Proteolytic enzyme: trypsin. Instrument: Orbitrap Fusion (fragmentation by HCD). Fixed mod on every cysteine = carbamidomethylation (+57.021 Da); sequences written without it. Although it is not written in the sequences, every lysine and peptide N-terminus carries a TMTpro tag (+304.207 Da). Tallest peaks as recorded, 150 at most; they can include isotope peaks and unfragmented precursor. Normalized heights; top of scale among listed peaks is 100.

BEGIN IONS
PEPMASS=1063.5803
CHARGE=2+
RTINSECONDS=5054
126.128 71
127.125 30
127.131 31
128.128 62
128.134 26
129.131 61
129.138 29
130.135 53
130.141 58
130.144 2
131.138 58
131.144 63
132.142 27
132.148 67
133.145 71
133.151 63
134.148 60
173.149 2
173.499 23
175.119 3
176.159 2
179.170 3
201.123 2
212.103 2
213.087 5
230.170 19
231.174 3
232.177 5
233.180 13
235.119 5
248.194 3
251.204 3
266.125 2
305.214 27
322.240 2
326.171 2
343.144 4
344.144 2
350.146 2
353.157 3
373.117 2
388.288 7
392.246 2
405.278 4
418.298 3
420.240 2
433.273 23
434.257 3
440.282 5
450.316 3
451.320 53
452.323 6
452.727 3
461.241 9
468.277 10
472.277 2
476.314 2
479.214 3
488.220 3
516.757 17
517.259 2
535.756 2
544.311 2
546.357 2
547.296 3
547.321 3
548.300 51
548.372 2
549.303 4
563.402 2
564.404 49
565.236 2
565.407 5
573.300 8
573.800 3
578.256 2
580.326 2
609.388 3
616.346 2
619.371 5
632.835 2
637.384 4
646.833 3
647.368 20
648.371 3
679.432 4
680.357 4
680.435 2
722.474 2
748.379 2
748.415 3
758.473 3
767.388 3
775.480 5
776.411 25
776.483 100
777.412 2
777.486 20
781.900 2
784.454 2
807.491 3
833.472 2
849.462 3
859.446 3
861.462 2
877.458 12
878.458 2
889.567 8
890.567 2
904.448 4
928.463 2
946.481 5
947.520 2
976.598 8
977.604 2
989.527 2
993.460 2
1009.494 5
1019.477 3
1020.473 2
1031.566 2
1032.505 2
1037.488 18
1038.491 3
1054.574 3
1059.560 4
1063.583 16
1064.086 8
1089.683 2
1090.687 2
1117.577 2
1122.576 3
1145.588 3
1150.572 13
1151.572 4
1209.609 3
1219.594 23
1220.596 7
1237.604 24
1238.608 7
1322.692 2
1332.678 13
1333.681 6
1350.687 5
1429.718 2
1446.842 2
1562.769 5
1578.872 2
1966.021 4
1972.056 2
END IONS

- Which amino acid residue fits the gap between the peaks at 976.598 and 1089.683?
  The gap amounts to 113.085; the matching residue is leucine or isoleucine (L/I) at residue mass 113.084.

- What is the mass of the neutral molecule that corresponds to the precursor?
  2125.146 Da, the result of (m/z minus 1.00728) times 2.

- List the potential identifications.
    QDVETCLSIPDIK (90%)

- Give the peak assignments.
  451.32: y1 +K
564.40: y2 +I
679.43: y3 +D
776.48: y4 +P
889.57: y5 +I
976.60: y6 +S
1089.68: y7 +L
1578.87: y11
433.27: b1 +Q
548.30: b2 +D
647.37: b3 +V
776.41: b4 +E
877.46: b5 +T
1037.49: b6 +C
1150.57: b7 +L
1237.60: b8 +S
1350.69: b9 +I
1562.77: b11 +PD
758.47: y4-H2O
859.45: b5-H2O
1019.48: b6-H2O
1219.59: b8-H2O
1332.68: b9-H2O
1429.72: b10-H2O
405.28: a1
619.37: a3
748.42: a4
849.46: a5
1009.49: a6
1122.58: a7
1209.61: a8
1322.69: a9
1054.57: precursor-H2O(2+)
1063.58: precursor(2+)
201.12: internal LS
213.09: internal PD
326.17: internal IPD
344.14: internal DVE
305.21: intact tag
126.13: tag reporter
127.13: tag reporter
127.13: tag reporter
128.13: tag reporter
128.13: tag reporter
129.13: tag reporter
129.14: tag reporter
130.14: tag reporter
130.14: tag reporter
130.14: tag reporter
131.14: tag reporter
131.14: tag reporter
132.14: tag reporter
132.15: tag reporter
133.15: tag reporter
133.15: tag reporter
134.15: tag reporter
452.32: y1 13C
549.30: b2 13C
565.41: y2 13C
648.37: b3 13C
680.44: y3 13C
777.41: b4 13C
777.49: y4 13C
878.46: b5 13C
890.57: y5 13C
977.60: y6 13C
1020.47: b6-H2O 13C
1038.49: b6 13C
1064.09: precursor(2+) 13C
1090.69: y7 13C
1151.57: b7 13C
1220.60: b8-H2O 13C
1238.61: b8 13C
1333.68: b9-H2O 13C
Looks chimeric with: YPDSHQLFVGNLPHDIDENELK [z=3] - b3 680.36, b4 767.39, y4 807.49, b5 904.45, b6 1032.51, b7 1145.59